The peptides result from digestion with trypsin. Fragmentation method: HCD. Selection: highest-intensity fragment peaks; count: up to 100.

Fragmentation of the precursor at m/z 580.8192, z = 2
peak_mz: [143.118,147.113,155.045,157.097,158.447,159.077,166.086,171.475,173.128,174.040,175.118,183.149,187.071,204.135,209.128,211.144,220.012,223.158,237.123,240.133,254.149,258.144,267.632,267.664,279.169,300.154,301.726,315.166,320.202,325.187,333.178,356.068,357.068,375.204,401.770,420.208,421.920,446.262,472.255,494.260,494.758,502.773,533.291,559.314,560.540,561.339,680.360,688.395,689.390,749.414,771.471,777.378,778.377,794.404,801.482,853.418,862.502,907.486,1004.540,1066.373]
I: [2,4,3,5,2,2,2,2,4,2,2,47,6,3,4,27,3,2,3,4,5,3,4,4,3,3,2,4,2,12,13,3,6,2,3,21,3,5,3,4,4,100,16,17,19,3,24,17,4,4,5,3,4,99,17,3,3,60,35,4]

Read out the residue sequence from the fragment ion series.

A neutral mass of 1159.624 Da follows from the precursor at m/z 580.8192 with charge 2+.

Reading the y ions from the C-terminus, with water plus a proton (19.018) as the start:
y1 147.113: +128.095 = K
y(n) 333.178: +186.065 = a gap that could be W, or A + D, or E + G
y(n) 420.208: +87.030 = S
y(n) 533.291: +113.083 = L/I
y(n) 680.360: +147.069 = F
y(n) 794.404: +114.044 = N
y(n) 907.486: +113.082 = L/I
y(n) 1004.540: +97.054 = P
Gap between the last y ion and the whole peptide (MH+): 156.09 = a gap that could be R, or G + V

b series (read from the N-terminus; start 1.007, a proton):
b(n) 157.097: +156.090 = a gap that could be R, or G + V
b(n) 254.149: +97.052 = P

Result: [gap 156.090]PLNFLS[gap 186.065]K, incomplete where a mass is shown. L stands for leucine or isoleucine, which have the same mass.

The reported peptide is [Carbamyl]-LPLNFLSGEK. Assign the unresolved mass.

156.090: [Carbamyl]-L, 156.090 by calculation
186.065: GE, 186.064 by calculation
Calculated mass 1159.624 Da; observed 1159.624 Da.

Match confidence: confident, 99%
Fragment matches:
* 147.113 = y1+
* 157.097 = b1+
* 159.077 = GE-CO internal
* 183.149 = PL-CO internal
* 187.071 = GE internal
* 211.144 = PL internal
* 254.149 = b2+
* 258.144 = y2-H2O+
* 315.166 = y3-H2O+
* 325.187 = PLN internal
* 333.178 = y3+
* 375.204 = LNF internal
* 420.208 = y4+
* 472.255 = PLNF internal
* 494.260 = y9-NH3++
* 494.758 = y9-NH3++ 13C
* 502.773 = y9++
* 533.291 = y5+
* 680.360 = y6+
* 777.378 = y7-NH3+
* 794.404 = y7+
* 907.486 = y8+
* 1004.540 = y9+